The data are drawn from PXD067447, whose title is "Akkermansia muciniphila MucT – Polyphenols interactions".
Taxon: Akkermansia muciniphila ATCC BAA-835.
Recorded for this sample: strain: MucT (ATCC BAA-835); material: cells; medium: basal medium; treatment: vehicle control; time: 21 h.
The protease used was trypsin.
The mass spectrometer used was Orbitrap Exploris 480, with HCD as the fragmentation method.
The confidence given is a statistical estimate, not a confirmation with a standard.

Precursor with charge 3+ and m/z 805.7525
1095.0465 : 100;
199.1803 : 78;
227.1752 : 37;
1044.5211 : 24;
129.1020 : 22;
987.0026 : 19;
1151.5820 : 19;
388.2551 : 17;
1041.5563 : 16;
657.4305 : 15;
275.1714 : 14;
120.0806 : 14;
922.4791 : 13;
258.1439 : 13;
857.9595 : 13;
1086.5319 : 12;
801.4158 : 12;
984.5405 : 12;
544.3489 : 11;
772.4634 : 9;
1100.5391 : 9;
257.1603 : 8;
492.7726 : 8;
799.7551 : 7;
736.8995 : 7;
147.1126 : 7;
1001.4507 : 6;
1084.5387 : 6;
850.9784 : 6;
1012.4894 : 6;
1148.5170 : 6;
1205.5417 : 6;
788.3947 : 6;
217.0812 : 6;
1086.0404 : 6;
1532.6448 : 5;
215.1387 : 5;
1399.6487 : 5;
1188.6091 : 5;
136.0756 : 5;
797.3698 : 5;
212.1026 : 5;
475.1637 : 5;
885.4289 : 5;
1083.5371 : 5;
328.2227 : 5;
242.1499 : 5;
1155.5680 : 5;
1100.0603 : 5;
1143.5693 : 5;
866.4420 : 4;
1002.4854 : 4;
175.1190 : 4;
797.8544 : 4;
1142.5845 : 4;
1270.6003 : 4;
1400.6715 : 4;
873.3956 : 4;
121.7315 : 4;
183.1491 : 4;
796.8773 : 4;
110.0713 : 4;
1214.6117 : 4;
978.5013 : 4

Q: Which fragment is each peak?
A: [(147.1126, "y(1)"), (275.1714, "y(2)"), (388.2551, "y(3)"), (544.3489, "y(5)"), (657.4305, "y(6)"), (772.4634, "y(7)"), (984.5405, "y(9)"), (492.7726, "y(9) 2+"), (1041.5563, "y(10)"), (736.8995, "y(13) 2+"), (801.4158, "y(14) 2+"), (857.9595, "y(15) 2+"), (922.4791, "y(16) 2+"), (987.0026, "y(17) 2+"), (1044.5211, "y(18) 2+"), (1095.0465, "y(19) 2+"), (1151.5820, "y(20) 2+"), (227.1752, "b(2)"), (328.2227, "b(3)"), (129.1020, "y(1)-H2O"), (257.1603, "y(2)-H2O"), (258.1439, "y(2)-NH3"), (1086.0404, "y(19)-H2O 2+"), (1086.5319, "y(19)-NH3 2+"), (1142.5845, "y(20)-H2O 2+"), (199.1803, "a(2)"), (799.7551, "prec-H2O 3+"), (215.1387, "int LT"), (217.0812, "int TD"), (242.1499, "int IQ"), (475.1637, "int TDEE"), (120.0806, "imm. F")]

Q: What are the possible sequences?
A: ILTDEEIERQFGPDDLGVIQK
Conf.: near certain

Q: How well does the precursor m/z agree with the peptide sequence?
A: Calculation gives m/z 805.7516, hence an error of +1.1 ppm.

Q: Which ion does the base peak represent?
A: The peak at m/z 1095.0465 is assigned to y(19) 2+, which represents the last 19 residues (TDEEIERQFGPDDLGVIQK), charge 2+.